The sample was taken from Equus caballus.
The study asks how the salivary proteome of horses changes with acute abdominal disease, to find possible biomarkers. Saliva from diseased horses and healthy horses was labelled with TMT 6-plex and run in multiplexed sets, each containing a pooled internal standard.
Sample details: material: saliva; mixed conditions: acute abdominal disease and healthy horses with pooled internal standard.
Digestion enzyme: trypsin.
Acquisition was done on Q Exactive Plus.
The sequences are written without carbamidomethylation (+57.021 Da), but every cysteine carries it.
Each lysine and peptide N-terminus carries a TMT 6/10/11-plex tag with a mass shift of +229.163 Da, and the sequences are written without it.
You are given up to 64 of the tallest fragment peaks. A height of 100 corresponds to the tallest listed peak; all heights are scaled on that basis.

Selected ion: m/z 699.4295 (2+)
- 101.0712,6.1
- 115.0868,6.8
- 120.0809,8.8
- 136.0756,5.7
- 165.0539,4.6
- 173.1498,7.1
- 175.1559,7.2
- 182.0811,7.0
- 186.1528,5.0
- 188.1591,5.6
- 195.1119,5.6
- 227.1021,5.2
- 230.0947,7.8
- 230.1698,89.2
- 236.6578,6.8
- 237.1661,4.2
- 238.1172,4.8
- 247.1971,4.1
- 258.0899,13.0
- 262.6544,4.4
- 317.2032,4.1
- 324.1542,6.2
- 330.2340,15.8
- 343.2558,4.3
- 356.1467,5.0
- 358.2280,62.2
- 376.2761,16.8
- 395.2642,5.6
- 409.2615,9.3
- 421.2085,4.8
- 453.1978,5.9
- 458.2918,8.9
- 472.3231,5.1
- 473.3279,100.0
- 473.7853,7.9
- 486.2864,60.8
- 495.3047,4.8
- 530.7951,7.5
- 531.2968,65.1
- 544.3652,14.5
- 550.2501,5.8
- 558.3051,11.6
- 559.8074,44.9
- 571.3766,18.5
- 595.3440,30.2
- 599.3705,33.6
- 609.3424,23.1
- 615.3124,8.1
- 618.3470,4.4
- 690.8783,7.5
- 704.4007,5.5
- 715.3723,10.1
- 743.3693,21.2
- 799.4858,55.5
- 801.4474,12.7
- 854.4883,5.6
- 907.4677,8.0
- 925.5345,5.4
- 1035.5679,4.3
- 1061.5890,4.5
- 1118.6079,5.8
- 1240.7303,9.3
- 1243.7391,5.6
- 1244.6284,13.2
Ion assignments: 376.2761 is y1 | 473.3279 is y2 | 544.3652 is y3 | 799.4858 is y6 | 358.2280 is b1 | 486.2864 is b2 | 599.3705 is b3 | 854.4883 is b6 | 925.5345 is b7 | 330.2340 is a1 | 458.2918 is a2 | 571.3766 is a3 | 101.0712 is Q immonium | 230.1698 is tag ion
Peptide: QQIPGTAPK, 90% or QQLPGTAPK, 5%
Mass alone cannot separate the I and L versions.
Formula: C57[13C]8H110N14[15N]2O17
Calculated mass: 1396.8444 Da
Mass error: +0.0 ppm
Cleavages seen: 6 of 8
Observed mass: 1396.844 Da
Peptide ends: one end was not made by the enzyme